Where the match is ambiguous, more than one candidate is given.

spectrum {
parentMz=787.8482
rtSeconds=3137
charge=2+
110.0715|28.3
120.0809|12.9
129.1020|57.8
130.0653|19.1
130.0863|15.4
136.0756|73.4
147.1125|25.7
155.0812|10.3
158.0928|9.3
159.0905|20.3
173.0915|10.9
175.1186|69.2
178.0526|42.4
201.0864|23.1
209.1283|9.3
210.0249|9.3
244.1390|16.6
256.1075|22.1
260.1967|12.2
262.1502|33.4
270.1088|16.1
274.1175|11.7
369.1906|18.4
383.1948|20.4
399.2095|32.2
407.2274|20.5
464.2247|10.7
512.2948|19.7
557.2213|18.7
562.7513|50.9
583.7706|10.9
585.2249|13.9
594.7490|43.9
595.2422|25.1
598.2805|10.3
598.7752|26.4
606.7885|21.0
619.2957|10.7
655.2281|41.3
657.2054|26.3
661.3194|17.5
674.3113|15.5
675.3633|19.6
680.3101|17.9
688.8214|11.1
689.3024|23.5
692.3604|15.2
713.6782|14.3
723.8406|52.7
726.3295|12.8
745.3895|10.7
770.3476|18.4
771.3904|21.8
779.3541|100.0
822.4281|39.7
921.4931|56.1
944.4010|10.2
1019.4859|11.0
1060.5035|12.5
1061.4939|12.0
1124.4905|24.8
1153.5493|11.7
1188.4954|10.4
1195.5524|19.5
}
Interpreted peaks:
- y1 +R, 175.1186
- y5, 726.3295
- y7 +AM[Oxidation], 944.4010
- y9 +PM[Oxidation], 1188.4954
- y9(2+), 594.7490
- b2 +WS, 274.1175
- y1-NH3, 158.0928
- y9-CH4SO, 1124.4905
- y9-CH4SO(2+), 562.7513
- b2-H2O, 256.1075
- b3-H2O, 369.1906
- immonium H, 110.0715
- immonium W, 159.0905
Best candidate: WSLPM[Oxidation]AM[Oxidation]SVC[Nethylmaleimide]HR
P(correct): 0.90
Alternatives: none
Modified residues: oxidation on M5, oxidation on M7 and N-ethylmaleimide on C10
Calculated mass: 1573.6840 Da
Precursor error: -1.4 ppm
Share of listed intensity explained: 22%
Bonds covered: 5 of 11
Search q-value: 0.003
Taxon: Rattus norvegicus
Residues whose order the peaks leave open: W1-S2, P4-M5, A6-M7, S8-H11

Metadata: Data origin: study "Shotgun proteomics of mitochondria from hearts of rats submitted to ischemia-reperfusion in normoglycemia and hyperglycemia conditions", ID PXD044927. The sample material stems from Rattus norvegicus. The sample: material: cardiac mitochondria; treatment: ex vivo ischemia-reperfusion; medium: hyperglycemic Krebs-Henseleit buffer. Proteolytic enzyme: trypsin. Instrument of acquisition: Q Exactive HF.